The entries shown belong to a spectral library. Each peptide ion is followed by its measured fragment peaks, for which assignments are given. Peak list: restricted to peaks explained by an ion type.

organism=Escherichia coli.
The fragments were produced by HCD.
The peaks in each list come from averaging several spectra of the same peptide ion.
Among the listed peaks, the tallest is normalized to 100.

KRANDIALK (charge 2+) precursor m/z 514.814
84.081: 62 [immonium K-NH3]
86.097: 84 [immonium L/I]
101.108: 4 [a1]
129.102: 87 [y1-H2O]
130.086: 61 [y1-NH3]
147.113: 100 [y1]
230.081: 20 [int ND]
242.186: 10 [y2-H2O]
260.197: 46 [y2]
293.159: 8 [b5^2]
331.234: 17 [y3]
349.701: 8 [b6^2]
385.219: 12 [b7^2]
444.318: 30 [y4]
506.302: 7 [precursor-NH3^2]
568.284: 6 [b5-NH3]
585.310: 52 [b5]
698.394: 16 [b6]
741.435: 11 [a7]
769.432: 58 [b7]
854.519: 19 [a8]
882.516: 35 [b8]
Confidence in the match: near certain